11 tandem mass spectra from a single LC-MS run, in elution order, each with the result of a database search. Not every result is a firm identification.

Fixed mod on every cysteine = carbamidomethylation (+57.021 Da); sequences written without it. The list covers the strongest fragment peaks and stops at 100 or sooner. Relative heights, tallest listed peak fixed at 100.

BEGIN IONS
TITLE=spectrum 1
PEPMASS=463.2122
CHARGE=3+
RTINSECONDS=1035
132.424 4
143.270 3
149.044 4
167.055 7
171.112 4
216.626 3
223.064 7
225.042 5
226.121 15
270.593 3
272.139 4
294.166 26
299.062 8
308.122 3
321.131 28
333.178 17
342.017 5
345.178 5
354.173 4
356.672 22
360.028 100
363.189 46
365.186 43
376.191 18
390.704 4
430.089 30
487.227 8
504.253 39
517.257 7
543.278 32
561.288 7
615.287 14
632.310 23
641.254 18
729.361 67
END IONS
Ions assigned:
376.191,y3 +SNR
504.253,y4 +Q
632.310,y5 +Q
729.361,y6 +P
365.186,y6 2+
294.166,b2 +RH
272.139,y2-NH3
487.227,y4-NH3
615.287,y5-NH3
356.672,y6-NH3 2+
363.189,b3-H3PO4
561.288,b5-H3PO4
641.254,b5-H2O
321.131,b5-H2O 2+
354.173,internal-PQQ
Leading candidate: RHS(ph)PTPQQSNR, probability 0.98
Precursor mass error: -0.4 ppm; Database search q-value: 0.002

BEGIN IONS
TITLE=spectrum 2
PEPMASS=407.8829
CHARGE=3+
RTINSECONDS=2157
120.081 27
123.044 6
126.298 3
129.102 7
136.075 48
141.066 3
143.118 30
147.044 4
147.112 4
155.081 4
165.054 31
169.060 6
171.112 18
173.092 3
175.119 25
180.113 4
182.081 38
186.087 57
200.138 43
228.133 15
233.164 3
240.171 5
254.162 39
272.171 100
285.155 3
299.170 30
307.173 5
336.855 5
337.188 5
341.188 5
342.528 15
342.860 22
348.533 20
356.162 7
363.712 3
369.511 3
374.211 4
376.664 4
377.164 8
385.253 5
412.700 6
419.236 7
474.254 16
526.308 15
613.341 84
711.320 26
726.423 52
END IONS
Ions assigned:
175.119,y1 +R
272.171,y2 +P
711.320,y6
356.162,y6 2+
412.700,y7 2+ +L
171.112,b2 +VA
285.155,b3 +N
254.162,y2-H2O
341.188,y3-H3PO4
526.308,y5-H3PO4
613.341,y6-H3PO4
307.173,y6-H3PO4 2+
726.423,y7-H3PO4
363.712,y7-H3PO4 2+
143.118,a2
186.087,internal-AN
200.138,internal-NL-CO
228.133,internal-NL
299.170,internal-ANL
Leading candidate: VANLLSGKS(ph)PR, probability 0.98
Precursor mass error: -0.8 ppm

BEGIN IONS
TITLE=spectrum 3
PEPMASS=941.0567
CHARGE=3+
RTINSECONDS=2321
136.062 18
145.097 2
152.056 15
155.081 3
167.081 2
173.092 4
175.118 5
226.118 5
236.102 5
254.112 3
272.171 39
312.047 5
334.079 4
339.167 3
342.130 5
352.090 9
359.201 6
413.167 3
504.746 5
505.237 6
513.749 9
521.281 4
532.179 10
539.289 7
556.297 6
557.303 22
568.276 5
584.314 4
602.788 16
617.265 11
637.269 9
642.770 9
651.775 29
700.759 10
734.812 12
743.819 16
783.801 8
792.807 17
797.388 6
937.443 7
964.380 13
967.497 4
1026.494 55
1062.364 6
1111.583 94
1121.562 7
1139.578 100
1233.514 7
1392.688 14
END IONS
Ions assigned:
175.118,y1 +R
272.171,y2 +P
359.201,y3 +S
557.303,y5 +PT
1062.364,y10
173.092,b2 +AT
584.314,b6
1026.494,b11
513.749,b11 2+
1139.578,b12 +I
539.289,y5-H2O
797.388,y9-H3PO4
964.380,y10-H3PO4
1233.514,y13-H3PO4
617.265,y13-H3PO4 2+
700.759,y14-H3PO4 2+
792.807,y16-H3PO4 2+
155.081,b2-H2O
226.118,b3-H2O
504.746,b11-H2O 2+
505.237,b11-NH3 2+
1121.562,b12-H2O
1392.688,b15-H3PO4
145.097,a2
1111.583,a12
334.079,internal-PSS(ph)-H2O
352.090,internal-PSS(ph)
Leading candidate: ATASPRPSSGNIPSS(ph)PTAS(ph)GGGS(ph)PTSPR, probability 0.75 / ATASPRPSSGNIPS(ph)SPTAS(ph)GGGS(ph)PTSPR, probability 0.10
The peaks do not settle the modification site.

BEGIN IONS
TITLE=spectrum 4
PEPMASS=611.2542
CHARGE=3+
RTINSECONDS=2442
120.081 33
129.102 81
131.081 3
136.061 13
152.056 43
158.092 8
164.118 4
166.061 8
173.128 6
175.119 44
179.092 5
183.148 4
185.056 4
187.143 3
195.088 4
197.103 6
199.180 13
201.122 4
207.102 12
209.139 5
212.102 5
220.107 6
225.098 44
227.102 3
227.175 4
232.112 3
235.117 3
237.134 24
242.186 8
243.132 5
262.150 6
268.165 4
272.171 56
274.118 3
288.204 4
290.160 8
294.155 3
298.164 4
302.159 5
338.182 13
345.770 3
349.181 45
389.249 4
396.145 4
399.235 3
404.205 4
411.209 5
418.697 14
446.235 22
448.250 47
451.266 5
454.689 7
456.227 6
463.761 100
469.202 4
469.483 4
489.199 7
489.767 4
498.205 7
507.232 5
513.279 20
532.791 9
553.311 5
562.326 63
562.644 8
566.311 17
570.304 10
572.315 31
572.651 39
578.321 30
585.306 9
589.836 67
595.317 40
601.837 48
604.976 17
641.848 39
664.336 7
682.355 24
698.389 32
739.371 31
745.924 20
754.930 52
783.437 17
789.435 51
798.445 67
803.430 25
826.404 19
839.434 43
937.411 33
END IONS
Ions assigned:
175.119,y1 +R
262.150,y2 +S
349.181,y3 +S
448.250,y4 +V
595.317,y5 +F
298.164,y5 2+
682.355,y6 +S
739.371,y7 +G
826.404,y8 +S
237.134,b2 +VH
294.155,b3 +G
158.092,y1-NH3
664.336,y6-H2O
454.689,b9-H3PO4 2+
498.205,b10-H3PO4 2+
209.139,a2
120.081,imm F
Leading candidate: VHGDDS(ph)LSDSGSFVSSR, probability 0.60 / VHGDDSLS(ph)DSGSFVSSR, probability 0.40
The peaks do not settle the modification site.

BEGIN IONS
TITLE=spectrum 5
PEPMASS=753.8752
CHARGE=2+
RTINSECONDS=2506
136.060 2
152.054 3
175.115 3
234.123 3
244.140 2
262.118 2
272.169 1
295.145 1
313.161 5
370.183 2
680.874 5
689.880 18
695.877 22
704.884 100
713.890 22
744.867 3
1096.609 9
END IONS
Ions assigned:
272.169,y2 +PR
1096.609,y11
244.140,b2 +SR
313.161,b3-H3PO4
704.884,parent-H3PO4 2+
744.867,parent-H2O 2+
Leading candidate: SRS(ph)PGIISQASAPR, probability 0.60

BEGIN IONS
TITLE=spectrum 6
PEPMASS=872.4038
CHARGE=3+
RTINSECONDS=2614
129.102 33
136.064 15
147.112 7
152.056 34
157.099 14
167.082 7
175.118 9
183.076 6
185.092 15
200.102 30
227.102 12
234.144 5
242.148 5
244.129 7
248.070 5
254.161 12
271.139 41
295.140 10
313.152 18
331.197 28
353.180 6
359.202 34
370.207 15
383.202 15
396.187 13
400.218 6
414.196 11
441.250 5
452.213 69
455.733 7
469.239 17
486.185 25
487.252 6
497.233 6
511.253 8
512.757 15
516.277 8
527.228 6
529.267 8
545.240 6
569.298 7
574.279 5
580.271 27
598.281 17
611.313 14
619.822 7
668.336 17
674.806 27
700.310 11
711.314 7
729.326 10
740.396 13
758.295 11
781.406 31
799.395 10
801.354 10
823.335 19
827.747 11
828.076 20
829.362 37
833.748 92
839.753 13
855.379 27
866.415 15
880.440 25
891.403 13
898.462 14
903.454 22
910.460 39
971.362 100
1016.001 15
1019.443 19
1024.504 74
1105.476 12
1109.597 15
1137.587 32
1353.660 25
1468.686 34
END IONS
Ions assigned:
147.112,y1 +K
200.102,y3 2+ +DH
569.298,y5 +LG
880.440,y8 +HSS
1137.587,y10 +TR
829.362,b8
129.102,y1-H2O
801.354,a8
Leading candidate: ALSEGHSM(ox)RSTCGSTRHSSLGDHK selected as M+1, probability 0.35

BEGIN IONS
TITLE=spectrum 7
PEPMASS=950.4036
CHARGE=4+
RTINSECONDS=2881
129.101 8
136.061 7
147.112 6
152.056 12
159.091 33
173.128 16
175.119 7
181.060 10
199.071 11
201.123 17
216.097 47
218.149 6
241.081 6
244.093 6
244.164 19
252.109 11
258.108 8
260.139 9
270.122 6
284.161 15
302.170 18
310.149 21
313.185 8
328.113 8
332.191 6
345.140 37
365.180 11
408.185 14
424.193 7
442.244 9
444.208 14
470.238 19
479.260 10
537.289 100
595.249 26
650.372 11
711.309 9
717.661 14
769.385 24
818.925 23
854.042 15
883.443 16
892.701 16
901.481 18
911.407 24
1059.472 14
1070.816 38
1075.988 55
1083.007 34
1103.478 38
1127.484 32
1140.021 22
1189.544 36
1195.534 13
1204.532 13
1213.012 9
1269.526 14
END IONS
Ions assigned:
175.119,y1 +R
537.289,y4 +PHQ
650.372,y5 +I
901.481,y7 +NH
769.385,y12 2+
818.925,y13 2+ +V
883.443,y14 2+ +E
216.097,b2 +SQ
345.140,b3 +E
444.208,b4 +V
1083.007,y19-H3PO4 2+
199.071,b2-NH3
328.113,b3-NH3
Leading candidate: SQEVSSTSNQENEN(deam)GS(ph)GSEEVCYTVINHIPHQR selected as M+1, probability 0.35 / SQEVSSTSN(deam)QENENGS(ph)GSEEVCYTVINHIPHQR selected as M+1, probability 0.25 / SQEVSSTSNQEN(deam)ENGS(ph)GSEEVCYTVINHIPHQR selected as M+1, probability 0.20 / SQEVSSTSNQ(deam)ENENGS(ph)GSEEVCYTVINHIPHQR selected as M+1, probability 0.05

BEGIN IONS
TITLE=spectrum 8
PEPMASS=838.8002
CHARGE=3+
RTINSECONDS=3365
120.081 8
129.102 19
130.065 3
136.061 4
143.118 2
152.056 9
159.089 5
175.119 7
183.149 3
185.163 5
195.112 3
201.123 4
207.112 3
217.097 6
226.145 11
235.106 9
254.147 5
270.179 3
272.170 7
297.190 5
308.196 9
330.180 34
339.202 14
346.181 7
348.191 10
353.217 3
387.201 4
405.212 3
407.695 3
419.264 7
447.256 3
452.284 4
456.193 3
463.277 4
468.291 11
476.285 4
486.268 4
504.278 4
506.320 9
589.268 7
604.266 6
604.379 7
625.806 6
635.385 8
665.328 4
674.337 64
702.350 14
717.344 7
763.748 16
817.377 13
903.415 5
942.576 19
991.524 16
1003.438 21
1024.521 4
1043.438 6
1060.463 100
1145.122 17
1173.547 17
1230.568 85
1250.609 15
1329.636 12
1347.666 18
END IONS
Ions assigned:
175.119,y1 +R
272.170,y2 +P
468.291,y4 +PV
1024.521,y8
1250.609,y10 +PE
625.806,y10 2+
1347.666,y11 +P
674.337,y11 2+
991.524,y17 2+
1145.122,y20 2+ +PPI
763.748,y20 3+
665.328,y11-H2O 2+
297.190,internal-PAK
308.196,internal-PPI
339.202,internal-PQL
476.285,internal-PPIPA
604.379,internal-PPIPAK
635.385,internal-PAKPQL
Leading candidate: PKPPIPAKPQLPPEVY(ph)TIPVPR, probability 0.90
Precursor mass error: -0.9 ppm; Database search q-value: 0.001

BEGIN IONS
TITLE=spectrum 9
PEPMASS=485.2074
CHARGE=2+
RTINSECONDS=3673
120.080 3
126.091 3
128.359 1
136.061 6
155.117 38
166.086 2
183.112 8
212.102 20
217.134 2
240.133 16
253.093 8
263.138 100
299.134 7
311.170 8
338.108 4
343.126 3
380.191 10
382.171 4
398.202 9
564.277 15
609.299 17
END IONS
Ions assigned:
166.086,y1 +F
263.138,y2 +P
338.108,b3 +S(ph)IG
183.112,b2-H3PO4
240.133,b3-H3PO4
311.170,b4-H3PO4
398.202,b5-H3PO4
609.299,b7-H3PO4
253.093,a2
212.102,internal-PN
299.134,internal-SPN
120.080,imm F
Leading candidate: S(ph)IGASPNPF, probability 0.98
Precursor mass error: -0.2 ppm; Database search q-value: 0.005

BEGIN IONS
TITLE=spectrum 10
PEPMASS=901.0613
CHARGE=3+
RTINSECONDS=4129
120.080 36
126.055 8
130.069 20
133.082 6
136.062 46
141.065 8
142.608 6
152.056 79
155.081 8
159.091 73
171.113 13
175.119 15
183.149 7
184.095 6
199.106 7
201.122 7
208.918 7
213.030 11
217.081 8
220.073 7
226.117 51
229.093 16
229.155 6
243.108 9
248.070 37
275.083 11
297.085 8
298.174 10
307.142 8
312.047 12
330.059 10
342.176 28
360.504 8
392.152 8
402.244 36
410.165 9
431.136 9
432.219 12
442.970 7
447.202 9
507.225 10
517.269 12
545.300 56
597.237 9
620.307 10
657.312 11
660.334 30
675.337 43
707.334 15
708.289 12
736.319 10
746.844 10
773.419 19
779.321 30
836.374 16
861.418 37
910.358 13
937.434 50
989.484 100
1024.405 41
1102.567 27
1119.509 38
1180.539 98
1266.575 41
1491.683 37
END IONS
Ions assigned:
175.119,y1 +R
402.244,y3 +LN
517.269,y4 +D
675.337,y6 +SA
861.418,y7 +W
1119.509,y9 +EE
1266.575,y10 +F
1491.683,y12 +PQ
229.093,b2 +(carb)-AN
708.289,b7
779.321,b8 +A
910.358,b9 +M
1024.405,b10 +N
597.237,b11-NH3 2+
120.080,imm F
159.091,imm W
Leading candidate: (carb)-ANHGPGMAMNWPQFEEWSADLNR, probability 0.65

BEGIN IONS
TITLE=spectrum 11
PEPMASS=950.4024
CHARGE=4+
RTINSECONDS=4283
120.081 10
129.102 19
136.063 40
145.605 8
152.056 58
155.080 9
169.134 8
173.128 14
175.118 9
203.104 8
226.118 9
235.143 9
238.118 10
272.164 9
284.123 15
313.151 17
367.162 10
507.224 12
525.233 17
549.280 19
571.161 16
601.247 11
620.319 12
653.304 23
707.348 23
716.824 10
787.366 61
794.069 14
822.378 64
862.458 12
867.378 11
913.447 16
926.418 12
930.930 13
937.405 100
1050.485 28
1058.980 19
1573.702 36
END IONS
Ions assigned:
175.118,y1 +R
549.280,y4 +TIC
620.319,y5 +A
707.348,y6 +S
822.378,y7 +D
937.405,y8 +D
1050.485,y9 +L
653.304,y12 2+ +PGT
1573.702,y16
787.366,y16 2+
272.164,b3 +LAS
155.080,internal-PG
226.118,internal-APG
284.123,internal-PEG
313.151,internal-SAPG
Leading candidate: LASPS(ph)GS(ph)TSS(ph)GLEVVAPEGTSAPGGGPGTLDDSATICR, probability 0.15 / LASPS(ph)GS(ph)TS(ph)SGLEVVAPEGTSAPGGGPGTLDDSATICR, probability 0.10 / LAS(ph)PS(ph)GS(ph)TSSGLEVVAPEGTSAPGGGPGTLDDSATICR, probability 0.10 / LASPS(ph)GST(ph)S(ph)SGLEVVAPEGTSAPGGGPGTLDDSATICR, probability 0.05
The peaks do not settle the modification site.

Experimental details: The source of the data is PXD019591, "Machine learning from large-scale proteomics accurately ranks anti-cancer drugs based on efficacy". In terms of species, the sample is from Homo sapiens. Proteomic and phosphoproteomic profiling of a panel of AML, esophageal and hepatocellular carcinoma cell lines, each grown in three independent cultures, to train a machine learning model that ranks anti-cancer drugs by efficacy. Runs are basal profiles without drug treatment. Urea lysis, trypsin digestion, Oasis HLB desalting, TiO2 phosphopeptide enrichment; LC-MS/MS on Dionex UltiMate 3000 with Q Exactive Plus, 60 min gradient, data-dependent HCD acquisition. Sample details: material: cancer cell line. Peptides were produced with trypsin as the protease. Measurements were performed with Q Exactive Plus as the instrument.